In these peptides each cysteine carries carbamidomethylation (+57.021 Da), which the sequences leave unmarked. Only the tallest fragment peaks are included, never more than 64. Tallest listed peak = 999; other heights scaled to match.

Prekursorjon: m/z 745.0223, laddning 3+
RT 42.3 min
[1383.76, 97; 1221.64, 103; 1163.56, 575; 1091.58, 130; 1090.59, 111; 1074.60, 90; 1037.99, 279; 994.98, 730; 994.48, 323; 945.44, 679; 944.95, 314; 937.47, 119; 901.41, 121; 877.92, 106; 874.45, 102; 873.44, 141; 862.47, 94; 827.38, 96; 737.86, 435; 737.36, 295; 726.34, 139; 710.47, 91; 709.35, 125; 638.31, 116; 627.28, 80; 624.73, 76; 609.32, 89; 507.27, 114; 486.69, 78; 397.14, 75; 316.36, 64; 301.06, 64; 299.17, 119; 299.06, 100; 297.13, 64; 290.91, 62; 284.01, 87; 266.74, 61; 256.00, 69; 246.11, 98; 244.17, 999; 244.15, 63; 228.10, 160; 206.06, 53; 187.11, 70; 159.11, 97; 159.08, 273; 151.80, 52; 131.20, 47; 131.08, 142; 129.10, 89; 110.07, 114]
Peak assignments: 638.31 is y6, 709.35 is y7, 1163.56 is y11, 944.95 is y18^2, 994.48 is y19^2, 1037.99 is y20^2, 159.08 is b2, 246.11 is b3, 129.10 is y1-H2O, 228.10 is b3-H2O, 131.08 is a2, 110.07 is Imm-H, 945.44 is y18^2+i, 994.98 is y19^2+i
Match: SASVSSSLN(+0.98)HVPDLEAGPSSYK
Certainty: 90%
Modified residues: deamidation on N9
Molecular formula: C95H149N25O37
Precursor mass error: -4.3 ppm
Explained intensity: 45%
Source protein: Splicing regulator RBM11 (RBM11, P57052)
Protein's organism: Homo sapiens

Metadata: Species: Homo sapiens. The data were collected using HCD fragmentation.